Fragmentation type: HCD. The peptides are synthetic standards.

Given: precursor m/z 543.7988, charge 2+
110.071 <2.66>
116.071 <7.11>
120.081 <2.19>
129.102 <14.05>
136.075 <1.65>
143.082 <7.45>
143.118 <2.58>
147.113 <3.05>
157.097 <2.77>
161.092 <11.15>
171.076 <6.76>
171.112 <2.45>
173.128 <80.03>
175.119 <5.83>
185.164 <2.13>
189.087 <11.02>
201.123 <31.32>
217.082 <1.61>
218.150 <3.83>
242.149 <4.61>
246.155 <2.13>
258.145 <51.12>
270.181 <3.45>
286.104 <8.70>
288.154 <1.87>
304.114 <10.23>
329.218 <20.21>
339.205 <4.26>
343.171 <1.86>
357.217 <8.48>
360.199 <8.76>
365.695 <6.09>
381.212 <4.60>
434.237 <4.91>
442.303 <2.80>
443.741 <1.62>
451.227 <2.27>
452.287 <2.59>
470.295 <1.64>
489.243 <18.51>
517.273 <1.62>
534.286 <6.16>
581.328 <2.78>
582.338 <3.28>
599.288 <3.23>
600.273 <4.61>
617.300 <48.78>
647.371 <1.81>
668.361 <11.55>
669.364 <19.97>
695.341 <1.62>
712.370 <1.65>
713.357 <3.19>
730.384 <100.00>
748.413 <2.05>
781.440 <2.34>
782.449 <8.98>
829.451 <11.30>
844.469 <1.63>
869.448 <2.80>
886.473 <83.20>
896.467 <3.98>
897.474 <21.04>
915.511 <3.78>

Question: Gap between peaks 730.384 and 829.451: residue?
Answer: Peak-to-peak difference 99.067; matches valine (V), residue mass 99.068.

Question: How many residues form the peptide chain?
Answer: The peptide has 10 residues.

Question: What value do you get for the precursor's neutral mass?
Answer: 1085.583 Da, found by subtracting 1.00728 from the m/z and multiplying the difference by 2.

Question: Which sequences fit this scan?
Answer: SLGVLQENAR, probability 99%

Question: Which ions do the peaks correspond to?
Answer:
internal-GV-CO: 129.102
internal-LG-CO: 143.118
internal-GV: 157.097
internal-LG: 171.112
a2+: 173.128
y1+: 175.119
b2+: 201.123
internal-LQ: 242.149
y2+: 246.155
b3+: 258.145
internal-LGV: 270.181
a4+: 329.218
b4-H2O+: 339.205
y3-NH3+: 343.171
b4+: 357.217
y3+: 360.199
y6++: 365.695
a5+: 442.303
y8++: 443.741
b5-H2O+: 452.287
b5+: 470.295
y4+: 489.243
b6-NH3+: 581.328
y5-H2O+: 599.288
y5-NH3+: 600.273
y5+: 617.300
y6-H2O+: 712.370
y6-NH3+: 713.357
y6+: 730.384
y7+: 829.451
y8-NH3+: 869.448
y8+: 886.473

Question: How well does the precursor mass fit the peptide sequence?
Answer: Calculation gives m/z 543.7987, hence an error of +0.1 ppm.

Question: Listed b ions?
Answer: b2, b3, b4 and b5.